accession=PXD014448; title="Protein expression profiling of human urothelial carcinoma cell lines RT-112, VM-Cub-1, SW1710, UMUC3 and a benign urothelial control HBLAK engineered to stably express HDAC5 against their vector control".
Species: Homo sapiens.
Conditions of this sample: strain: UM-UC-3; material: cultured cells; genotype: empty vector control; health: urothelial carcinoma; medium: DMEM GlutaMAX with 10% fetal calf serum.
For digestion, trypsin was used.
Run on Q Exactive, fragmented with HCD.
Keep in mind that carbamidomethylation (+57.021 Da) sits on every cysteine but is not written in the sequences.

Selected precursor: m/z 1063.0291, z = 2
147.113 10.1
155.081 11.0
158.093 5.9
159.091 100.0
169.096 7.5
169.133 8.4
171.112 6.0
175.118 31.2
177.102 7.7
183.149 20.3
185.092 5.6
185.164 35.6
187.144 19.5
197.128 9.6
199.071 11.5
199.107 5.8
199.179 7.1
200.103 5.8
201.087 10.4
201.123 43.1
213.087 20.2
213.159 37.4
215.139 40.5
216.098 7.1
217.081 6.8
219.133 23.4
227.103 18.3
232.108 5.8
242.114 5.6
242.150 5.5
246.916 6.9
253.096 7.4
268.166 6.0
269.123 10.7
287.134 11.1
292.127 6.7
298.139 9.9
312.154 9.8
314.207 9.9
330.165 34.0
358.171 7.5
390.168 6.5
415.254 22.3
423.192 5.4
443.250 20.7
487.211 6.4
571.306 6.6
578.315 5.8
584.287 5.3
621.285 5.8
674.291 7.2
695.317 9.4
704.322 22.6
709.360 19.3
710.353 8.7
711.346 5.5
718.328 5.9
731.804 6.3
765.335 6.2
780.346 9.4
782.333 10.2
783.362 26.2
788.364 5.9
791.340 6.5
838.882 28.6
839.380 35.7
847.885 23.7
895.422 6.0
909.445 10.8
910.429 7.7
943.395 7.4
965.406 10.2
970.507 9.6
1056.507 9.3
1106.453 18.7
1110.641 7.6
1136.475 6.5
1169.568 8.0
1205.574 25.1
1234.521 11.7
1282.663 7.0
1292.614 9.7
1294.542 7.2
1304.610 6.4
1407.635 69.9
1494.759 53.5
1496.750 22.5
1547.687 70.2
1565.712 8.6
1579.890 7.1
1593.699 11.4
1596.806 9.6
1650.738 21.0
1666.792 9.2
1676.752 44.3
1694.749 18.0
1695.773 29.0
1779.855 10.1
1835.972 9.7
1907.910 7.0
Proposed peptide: LTDIQYGREESDWTIVLS (confidence 99%)
PTMs: none
Molecular formula: C94H145N23O33
Monoisotopic mass: 2124.0375 Da
Bond coverage: 10 of 17
Protein match: Branched-chain-amino-acid aminotransferase, cytosolic (BCAT1, P54687)
Protein positions: 369-386
Species: Homo sapiens
Measured neutral mass: 2124.044 Da
Annotated peaks:
159.091,immonium W
1407.635,b12
1676.752,b14-H2O
201.123,y2-H2O
215.139,b2
839.380,b14-NH3^2
330.165,b3
838.882,b14-H2O^2
1205.574,b10
847.885,b14^2
219.133,y2
704.322,b12^2
415.254,a4
443.250,b4
187.144,a2
1694.749,b14
1593.699,b13
314.207,TIV internal
312.154,b3-H2O
1292.614,b11
197.128,b2-H2O
695.317,b12-H2O^2
1565.712,a13
571.306,b5
895.422,b15-H2O^2
788.364,b13-H2O^2